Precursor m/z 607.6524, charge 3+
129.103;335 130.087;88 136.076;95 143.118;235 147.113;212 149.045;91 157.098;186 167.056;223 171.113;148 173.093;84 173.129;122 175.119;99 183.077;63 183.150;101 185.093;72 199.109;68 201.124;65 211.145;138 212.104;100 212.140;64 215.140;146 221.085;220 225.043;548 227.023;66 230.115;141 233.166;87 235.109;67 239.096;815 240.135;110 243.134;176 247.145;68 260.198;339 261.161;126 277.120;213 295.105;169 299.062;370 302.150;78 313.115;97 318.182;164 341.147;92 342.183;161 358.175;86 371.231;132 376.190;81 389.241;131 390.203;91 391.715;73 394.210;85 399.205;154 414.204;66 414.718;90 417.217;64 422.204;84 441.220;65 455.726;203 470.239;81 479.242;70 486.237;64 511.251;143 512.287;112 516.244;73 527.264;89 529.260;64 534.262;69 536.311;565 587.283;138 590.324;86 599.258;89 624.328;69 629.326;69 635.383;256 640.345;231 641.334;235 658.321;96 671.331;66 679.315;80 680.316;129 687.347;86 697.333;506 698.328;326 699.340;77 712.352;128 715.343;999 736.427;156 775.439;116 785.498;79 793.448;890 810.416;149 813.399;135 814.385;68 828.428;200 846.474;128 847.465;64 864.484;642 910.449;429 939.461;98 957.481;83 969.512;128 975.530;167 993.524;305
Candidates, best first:
* QTSPPFGLEAGTVFELK	almost certain, 99%
Formula: C84H129N19O26; Calculated mass: 1819.9356 Da; Matched intensity: 56%; Backbone bonds with an ion: 14 of 16; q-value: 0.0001; Stretches of unproven order: Q1-T2, S3-P4
Annotation:
| m/z | ion |
|---|---|
| 129.103 | y1-H2O |
| 130.087 | y1-NH3 |
| 143.118 | internal GL-CO |
| 147.113 | y1 |
| 157.098 | internal SP-CO |
| 171.113 | internal GL |
| 173.129 | internal TV-CO |
| 185.093 | internal SP |
| 201.124 | internal TV |
| 212.104 | b2-H2O |
| 215.140 | internal LE-CO |
| 230.115 | b2 |
| 243.134 | internal LE |
| 247.145 | internal VF |
| 260.198 | y2 |
| 277.120 | internal FE |
| 302.150 | internal PFG |
| 318.182 | internal FGL |
| 342.183 | internal PPF |
| 358.175 | internal VFE-H2O |
| 371.231 | y3-H2O |
| 376.190 | internal VFE |
| 389.241 | y3 |
| 390.203 | internal FEL |
| 399.205 | internal PPFG |
| 414.204 | b4 |
| 511.251 | b5 |
| 512.287 | internal PPFGL |
| 536.311 | y4 |
| 635.383 | y5 |
| 641.334 | internal PPFGLE |
| 658.321 | b6 |
| 687.347 | a7 |
| 697.333 | b7-H2O |
| 715.343 | b7 |
| 736.427 | y6 |
| 775.439 | y7-H2O |
| 793.448 | y7 |
| 810.416 | b8-H2O |
| 828.428 | b8 |
| 846.474 | y8-H2O |
| 847.465 | y8-NH3 |
| 864.484 | y8 |
| 939.461 | b9-H2O |
| 957.481 | b9 |
| 993.524 | y9 |

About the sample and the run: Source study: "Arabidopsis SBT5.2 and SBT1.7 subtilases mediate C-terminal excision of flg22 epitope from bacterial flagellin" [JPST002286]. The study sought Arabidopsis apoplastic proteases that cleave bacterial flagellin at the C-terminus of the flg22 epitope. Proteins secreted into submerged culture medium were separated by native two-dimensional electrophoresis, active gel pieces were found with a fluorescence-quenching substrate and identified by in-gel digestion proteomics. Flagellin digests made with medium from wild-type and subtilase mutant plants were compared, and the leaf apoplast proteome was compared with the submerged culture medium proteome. Sample conditions: organism: Arabidopsis thaliana; strain: Columbia; material: submerged culture medium; genotype: wild type; medium: B5 liquid medium with 1% sucrose; extract: Lys-C/trypsin digest. Peptides were generated by digestion with trypsin. How were the spectra acquired? On Q Exactive, using HCD.